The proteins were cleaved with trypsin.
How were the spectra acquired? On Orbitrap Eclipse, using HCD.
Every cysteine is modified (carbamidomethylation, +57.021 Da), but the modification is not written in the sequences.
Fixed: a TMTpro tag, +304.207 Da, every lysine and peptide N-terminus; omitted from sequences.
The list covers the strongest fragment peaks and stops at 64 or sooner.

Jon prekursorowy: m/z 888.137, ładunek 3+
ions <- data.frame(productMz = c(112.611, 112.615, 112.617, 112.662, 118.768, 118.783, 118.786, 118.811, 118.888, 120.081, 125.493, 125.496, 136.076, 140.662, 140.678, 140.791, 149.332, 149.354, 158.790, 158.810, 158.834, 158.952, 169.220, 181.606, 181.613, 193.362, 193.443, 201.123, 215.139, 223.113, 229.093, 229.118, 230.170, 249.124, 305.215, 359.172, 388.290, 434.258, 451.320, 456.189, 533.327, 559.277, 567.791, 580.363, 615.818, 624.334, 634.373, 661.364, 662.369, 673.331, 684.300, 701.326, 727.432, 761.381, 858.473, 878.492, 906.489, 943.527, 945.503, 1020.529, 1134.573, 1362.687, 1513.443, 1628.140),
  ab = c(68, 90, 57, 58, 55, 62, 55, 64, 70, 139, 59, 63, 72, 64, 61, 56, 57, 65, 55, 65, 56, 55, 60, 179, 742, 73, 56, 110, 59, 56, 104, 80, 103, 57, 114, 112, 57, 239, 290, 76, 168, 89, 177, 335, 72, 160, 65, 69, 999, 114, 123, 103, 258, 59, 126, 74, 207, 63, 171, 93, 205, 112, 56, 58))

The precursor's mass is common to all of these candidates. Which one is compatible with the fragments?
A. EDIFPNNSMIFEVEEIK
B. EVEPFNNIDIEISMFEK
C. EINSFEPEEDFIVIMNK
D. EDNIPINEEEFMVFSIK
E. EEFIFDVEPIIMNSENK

It's B: EVEPFNNIDIEISMFEK. How many b and y ions match? 6 for A, 12 for B, 2 for C, 2 for D and 2 for E.

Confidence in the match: secure, 99%
Fragment annotation: 662.37 = b3; 580.36 = y2; 451.32 = y1; 727.43 = y3; 434.26 = b1; 906.49 = b5; 1134.57 = b7; 945.50 = y5; 533.33 = b2; 120.08 = imm(F); 858.47 = y4; 305.22 = cleaved tag; 1362.69 = b9; 359.17 = internal-PFN; 201.12 = internal-IS; 229.09 = internal-NN; 701.33 = internal-PFNNID; 1020.53 = b6; 229.12 = internal-VE; 878.49 = a5; 634.37 = a3